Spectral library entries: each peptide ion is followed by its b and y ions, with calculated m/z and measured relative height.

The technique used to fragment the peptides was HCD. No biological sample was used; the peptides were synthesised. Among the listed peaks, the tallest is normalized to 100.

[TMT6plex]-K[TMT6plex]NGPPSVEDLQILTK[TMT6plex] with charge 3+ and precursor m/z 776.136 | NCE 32
1) m/z = 812.4590, i = 100, ion = b11^2
2) m/z = 691.8876, i = 98, ion = b9^2
3) m/z = 590.4075, i = 60, ion = y3
4) m/z = 748.4297, i = 51, ion = b10^2
5) m/z = 477.3234, i = 41, ion = y2
6) m/z = 703.4915, i = 40, ion = y4
7) m/z = 869.0010, i = 37, ion = b12^2
8) m/z = 634.3741, i = 22, ion = b8^2
9) m/z = 831.5501, i = 22, ion = y5
10) m/z = 376.2757, i = 20, ion = y1
11) m/z = 569.8528, i = 15, ion = b7^2
12) m/z = 520.3187, i = 14, ion = b6^2
13) m/z = 925.5430, i = 14, ion = b13^2
14) m/z = 944.6342, i = 12, ion = y6
15) m/z = 379.7499, i = 9, ion = b3^2
16) m/z = 1059.6611, i = 7, ion = y7
17) m/z = 1188.7037, i = 7, ion = y8
18) m/z = 428.2763, i = 6, ion = b4^2
19) m/z = 758.4925, i = 5, ion = b3
20) m/z = 1382.7679, i = 5, ion = b9
21) m/z = 784.9585, i = 4, ion = y12^2
22) m/z = 976.0668, i = 4, ion = b14^2
23) m/z = 1495.8521, i = 4, ion = b10
24) m/z = 351.2392, i = 3, ion = b2^2
25) m/z = 587.4281, i = 3, ion = b1
26) m/z = 701.4710, i = 3, ion = b2
27) m/z = 1039.6300, i = 2, ion = b6
28) m/z = 1138.6985, i = 2, ion = b7
29) m/z = 1267.7411, i = 2, ion = b8
30) m/z = 1471.8569, i = 2, ion = y11
31) m/z = 1287.7721, i = 1, ion = y9
32) m/z = 1374.8042, i = 1, ion = y10
33) m/z = 1623.9106, i = 1, ion = b11

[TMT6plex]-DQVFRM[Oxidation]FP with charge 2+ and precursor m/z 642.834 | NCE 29
1) m/z = 345.1971, i = 100, ion = b1
2) m/z = 585.3024, i = 92, ion = b7^2
3) m/z = 438.2505, i = 80, ion = b5^2
4) m/z = 511.7682, i = 61, ion = b6^2
5) m/z = 116.0706, i = 47, ion = y1
6) m/z = 572.3242, i = 41, ion = b3
7) m/z = 940.4709, i = 38, ion = y7
8) m/z = 719.3926, i = 26, ion = b4
9) m/z = 263.1390, i = 23, ion = y2
10) m/z = 473.2557, i = 21, ion = b2
11) m/z = 713.3439, i = 10, ion = y5

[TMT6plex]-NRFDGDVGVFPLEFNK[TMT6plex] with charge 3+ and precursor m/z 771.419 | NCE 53
1) m/z = 467.7326, i = 100, ion = b6^2
2) m/z = 381.7084, i = 38, ion = b4^2
3) m/z = 376.2757, i = 33, ion = y1
4) m/z = 344.2131, i = 23, ion = b1
5) m/z = 490.3187, i = 23, ion = y2
6) m/z = 934.4580, i = 21, ion = b6
7) m/z = 762.4096, i = 15, ion = b4
8) m/z = 250.6608, i = 14, ion = b2^2
9) m/z = 545.7776, i = 13, ion = b8^2
10) m/z = 637.3871, i = 13, ion = y3
11) m/z = 500.3142, i = 9, ion = b2
12) m/z = 766.4297, i = 6, ion = y4
13) m/z = 1090.5479, i = 6, ion = b8
14) m/z = 410.2192, i = 5, ion = b5^2
15) m/z = 517.2668, i = 4, ion = b7^2
16) m/z = 647.3827, i = 4, ion = b3
17) m/z = 819.4311, i = 4, ion = b5
18) m/z = 879.5137, i = 3, ion = y5
19) m/z = 324.1950, i = 2, ion = b3^2
20) m/z = 595.3118, i = 1, ion = b9^2
21) m/z = 976.5665, i = 1, ion = y6
22) m/z = 1033.5264, i = 1, ion = b7

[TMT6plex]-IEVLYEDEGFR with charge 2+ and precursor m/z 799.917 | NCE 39
1) m/z = 508.2514, i = 100, ion = y4
2) m/z = 472.2969, i = 71, ion = b2
3) m/z = 379.2088, i = 54, ion = y3
4) m/z = 684.4493, i = 53, ion = b4
5) m/z = 571.3653, i = 46, ion = b3
6) m/z = 175.1190, i = 45, ion = y1
7) m/z = 343.2543, i = 43, ion = b1
8) m/z = 1091.5822, i = 28, ion = b7
9) m/z = 1256.5793, i = 19, ion = y10
10) m/z = 623.2784, i = 17, ion = y5
11) m/z = 847.5127, i = 15, ion = b5
12) m/z = 1028.4684, i = 13, ion = y8
13) m/z = 915.3843, i = 10, ion = y7
14) m/z = 1127.5367, i = 10, ion = y9
15) m/z = 976.5552, i = 9, ion = b6
16) m/z = 1220.6248, i = 8, ion = b8
17) m/z = 322.1874, i = 4, ion = y2
18) m/z = 1277.6462, i = 4, ion = b9
19) m/z = 752.3210, i = 3, ion = y6

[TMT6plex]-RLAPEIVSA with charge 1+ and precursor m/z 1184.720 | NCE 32
1) m/z = 796.4879, i = 100, ion = b5
2) m/z = 386.2713, i = 72, ion = b1
3) m/z = 570.3925, i = 43, ion = b3
4) m/z = 499.3554, i = 26, ion = b2
5) m/z = 1095.6724, i = 23, ion = b8
6) m/z = 615.3348, i = 21, ion = y6
7) m/z = 1008.6403, i = 18, ion = b7
8) m/z = 909.5719, i = 12, ion = b6

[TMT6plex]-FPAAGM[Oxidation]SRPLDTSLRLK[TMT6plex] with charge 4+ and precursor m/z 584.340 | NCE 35
1) m/z = 473.8160, i = 100, ion = y6^2
2) m/z = 636.3979, i = 43, ion = y9^2
3) m/z = 694.8633, i = 29, ion = b11^2
4) m/z = 377.2386, i = 22, ion = b1
5) m/z = 489.3598, i = 16, ion = y2
6) m/z = 376.2757, i = 15, ion = y1
7) m/z = 653.3734, i = 14, ion = y16^3
8) m/z = 673.3871, i = 12, ion = b5
9) m/z = 476.6347, i = 9, ion = y10^3
10) m/z = 545.3285, i = 9, ion = b3
11) m/z = 505.6454, i = 7, ion = y11^3
12) m/z = 616.3656, i = 7, ion = b4
13) m/z = 788.9032, i = 5, ion = b13^2
14) m/z = 531.3295, i = 4, ion = y7^2
15) m/z = 980.0378, i = 4, ion = b16^2
16) m/z = 532.2814, i = 3, ion = b8^2
17) m/z = 615.9996, i = 3, ion = b15^3
18) m/z = 979.5563, i = 3, ion = y16^2
19) m/z = 379.7761, i = 2, ion = y4^2
20) m/z = 423.2921, i = 2, ion = y5^2
21) m/z = 424.6010, i = 2, ion = y9^3
22) m/z = 587.8715, i = 2, ion = y8^2
23) m/z = 745.3871, i = 2, ion = b12^2
24) m/z = 323.2341, i = 1, ion = y3^2
25) m/z = 845.4452, i = 1, ion = b14^2

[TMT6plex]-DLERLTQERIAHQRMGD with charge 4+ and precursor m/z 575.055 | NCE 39
1) m/z = 345.1971, i = 100, ion = b1
2) m/z = 651.6743, i = 79, ion = y16^3
3) m/z = 458.2812, i = 64, ion = b2
4) m/z = 564.6512, i = 50, ion = b12^3
5) m/z = 587.3238, i = 50, ion = b3
6) m/z = 607.3374, i = 50, ion = b13^3
7) m/z = 721.3519, i = 50, ion = y12^2
8) m/z = 372.2161, i = 43, ion = b4^2
9) m/z = 457.5912, i = 43, ion = b9^3
10) m/z = 542.2775, i = 43, ion = y9^2
11) m/z = 777.8939, i = 43, ion = y13^2
12) m/z = 606.2664, i = 36, ion = y5
13) m/z = 607.8326, i = 36, ion = b8^2
14) m/z = 743.3253, i = 36, ion = y6
15) m/z = 372.1663, i = 29, ion = y6^2
16) m/z = 543.3113, i = 29, ion = b7^2
17) m/z = 814.3624, i = 29, ion = y7
18) m/z = 134.0448, i = 21, ion = y1
19) m/z = 495.2859, i = 21, ion = b10^3
20) m/z = 570.9654, i = 21, ion = y14^3
21) m/z = 191.0663, i = 14, ion = y2
22) m/z = 478.2079, i = 14, ion = y4
23) m/z = 479.2820, i = 14, ion = b6^2
24) m/z = 670.8281, i = 14, ion = y11^2
25) m/z = 927.4465, i = 14, ion = y8
26) m/z = 407.6849, i = 7, ion = y7^2
27) m/z = 428.7581, i = 7, ion = b5^2
28) m/z = 518.9649, i = 7, ion = b11^3
29) m/z = 606.7988, i = 7, ion = y10^2

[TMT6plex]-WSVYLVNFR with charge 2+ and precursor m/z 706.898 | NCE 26
1) m/z = 416.2495, i = 100, ion = b1
2) m/z = 997.5466, i = 98, ion = y8
3) m/z = 175.1190, i = 59, ion = y1
4) m/z = 878.4974, i = 55, ion = b5
5) m/z = 977.5658, i = 54, ion = b6
6) m/z = 811.4461, i = 43, ion = y6
7) m/z = 765.4133, i = 42, ion = b4
8) m/z = 602.3500, i = 40, ion = b3
9) m/z = 503.2816, i = 32, ion = b2
10) m/z = 1091.6086, i = 32, ion = b7
11) m/z = 1238.6771, i = 20, ion = b8
12) m/z = 648.3828, i = 18, ion = y5
13) m/z = 436.2303, i = 15, ion = y3
14) m/z = 535.2987, i = 14, ion = y4

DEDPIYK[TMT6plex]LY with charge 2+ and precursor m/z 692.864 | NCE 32
1) m/z = 815.4865, i = 100, ion = y4
2) m/z = 652.4232, i = 49, ion = y3
3) m/z = 1025.6233, i = 43, ion = y6
4) m/z = 245.0768, i = 21, ion = b2
5) m/z = 928.5705, i = 20, ion = y5
6) m/z = 513.3153, i = 19, ion = y6^2
7) m/z = 360.1038, i = 16, ion = b3
8) m/z = 457.1565, i = 16, ion = b4
9) m/z = 1140.6503, i = 10, ion = y7
10) m/z = 295.1652, i = 6, ion = y2
11) m/z = 1090.5618, i = 6, ion = b7
12) m/z = 545.7845, i = 5, ion = b7^2
13) m/z = 182.0812, i = 4, ion = y1
14) m/z = 570.2406, i = 4, ion = b5
15) m/z = 733.3039, i = 4, ion = b6

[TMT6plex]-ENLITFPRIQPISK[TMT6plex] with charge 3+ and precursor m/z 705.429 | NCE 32
1) m/z = 673.4446, i = 100, ion = y4
2) m/z = 699.4238, i = 74, ion = b4
3) m/z = 878.5378, i = 66, ion = y13^2
4) m/z = 708.4323, i = 51, ion = y10^2
5) m/z = 764.9742, i = 51, ion = y11^2
6) m/z = 600.8505, i = 38, ion = b8^2
7) m/z = 947.5400, i = 35, ion = b6
8) m/z = 821.5163, i = 33, ion = y12^2
9) m/z = 359.2128, i = 32, ion = b1
10) m/z = 800.4716, i = 31, ion = b5
11) m/z = 586.3398, i = 30, ion = b3
12) m/z = 463.3078, i = 29, ion = y2
13) m/z = 721.4219, i = 27, ion = b10^2
14) m/z = 584.3742, i = 23, ion = y8^2
15) m/z = 801.5032, i = 22, ion = y5
16) m/z = 473.2557, i = 21, ion = b2
17) m/z = 657.9084, i = 17, ion = y9^2
18) m/z = 914.5872, i = 17, ion = y6
19) m/z = 376.2757, i = 16, ion = y1
20) m/z = 337.2259, i = 12, ion = y4^2
21) m/z = 826.4903, i = 11, ion = b12^2
22) m/z = 870.0063, i = 11, ion = b13^2
23) m/z = 657.3926, i = 8, ion = b9^2
24) m/z = 576.3918, i = 5, ion = y3
25) m/z = 769.9482, i = 4, ion = b11^2
26) m/z = 1167.7411, i = 3, ion = y8